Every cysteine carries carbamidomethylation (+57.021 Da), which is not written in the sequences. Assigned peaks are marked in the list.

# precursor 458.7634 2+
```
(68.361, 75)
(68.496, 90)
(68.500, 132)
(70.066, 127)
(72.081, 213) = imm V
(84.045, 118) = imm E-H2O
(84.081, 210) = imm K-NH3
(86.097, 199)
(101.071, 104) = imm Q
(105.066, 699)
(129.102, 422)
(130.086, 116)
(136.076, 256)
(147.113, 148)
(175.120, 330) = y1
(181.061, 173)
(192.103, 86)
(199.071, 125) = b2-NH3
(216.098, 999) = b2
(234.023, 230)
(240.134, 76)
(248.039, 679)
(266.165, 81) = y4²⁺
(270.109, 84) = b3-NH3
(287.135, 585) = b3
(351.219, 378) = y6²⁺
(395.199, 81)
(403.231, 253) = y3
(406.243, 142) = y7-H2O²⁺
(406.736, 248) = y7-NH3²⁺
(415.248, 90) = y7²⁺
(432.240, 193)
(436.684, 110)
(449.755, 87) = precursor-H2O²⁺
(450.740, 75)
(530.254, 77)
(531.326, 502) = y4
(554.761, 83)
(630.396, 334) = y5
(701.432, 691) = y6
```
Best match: SQAVKVER
Confidence: 99%
Molecular formula: C38H69N13O13 | Matched intensity: 57% | Cleavages seen: 6 of 7 | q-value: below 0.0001 | Protein match: Probable branched-chain-amino-acid aminotransferase (ilvE, P63512) | Location: 2-9 | Protein's organism: Staphylococcus aureus | Measured neutral mass: 915.512 Da | Order taken from the database: V6-E7

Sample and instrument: Sample species: Staphylococcus aureus. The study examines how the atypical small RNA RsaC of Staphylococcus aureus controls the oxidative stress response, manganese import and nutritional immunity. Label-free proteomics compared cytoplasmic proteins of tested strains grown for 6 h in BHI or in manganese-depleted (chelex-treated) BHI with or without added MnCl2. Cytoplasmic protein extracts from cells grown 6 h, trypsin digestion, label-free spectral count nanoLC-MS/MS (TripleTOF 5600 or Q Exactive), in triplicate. Sample conditions: material: cytoplasmic proteins; method: label-free nanoLC-MS/MS. Proteins were subjected to digestion with trypsin.